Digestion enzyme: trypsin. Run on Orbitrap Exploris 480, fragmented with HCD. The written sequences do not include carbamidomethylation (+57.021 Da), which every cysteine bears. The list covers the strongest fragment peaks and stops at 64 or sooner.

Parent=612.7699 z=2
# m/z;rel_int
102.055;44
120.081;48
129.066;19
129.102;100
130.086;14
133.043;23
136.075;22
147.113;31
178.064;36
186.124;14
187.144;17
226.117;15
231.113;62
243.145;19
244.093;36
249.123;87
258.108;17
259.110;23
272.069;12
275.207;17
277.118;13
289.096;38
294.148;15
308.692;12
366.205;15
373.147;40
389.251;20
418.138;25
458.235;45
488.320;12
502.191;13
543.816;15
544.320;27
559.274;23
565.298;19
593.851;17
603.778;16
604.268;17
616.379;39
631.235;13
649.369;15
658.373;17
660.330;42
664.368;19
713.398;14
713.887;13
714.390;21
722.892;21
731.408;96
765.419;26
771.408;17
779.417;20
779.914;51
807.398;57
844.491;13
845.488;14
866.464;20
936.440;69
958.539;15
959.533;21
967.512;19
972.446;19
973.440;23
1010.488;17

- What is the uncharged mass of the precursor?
  In daltons, 1223.525, from (m/z − 1.00728) × 2.

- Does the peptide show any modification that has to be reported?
  Modifications to report: none.

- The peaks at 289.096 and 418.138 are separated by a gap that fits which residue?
  The gap comes to 129.042. The residue that fits is glutamate (E), residue mass 129.043.

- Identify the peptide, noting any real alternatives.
  CQEFTTPEGR
Confidence: 0.99

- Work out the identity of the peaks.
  {"458.235": "y4", "660.330": "y6", "807.398": "y7", "936.440": "y8", "289.096": "b2", "418.138": "b3", "272.069": "b2-NH3", "133.043": "a1", "102.055": "E immonium", "120.081": "F immonium"}
Looks chimeric with: AGETTTVTAVM(+15.99)K, charge 2, m/z 612.81; its peaks: b2 129.066, y1 147.113, b3 258.108, y2 294.148, y5 565.298, y6 664.368, y7 765.419, y8 866.464, y9 967.512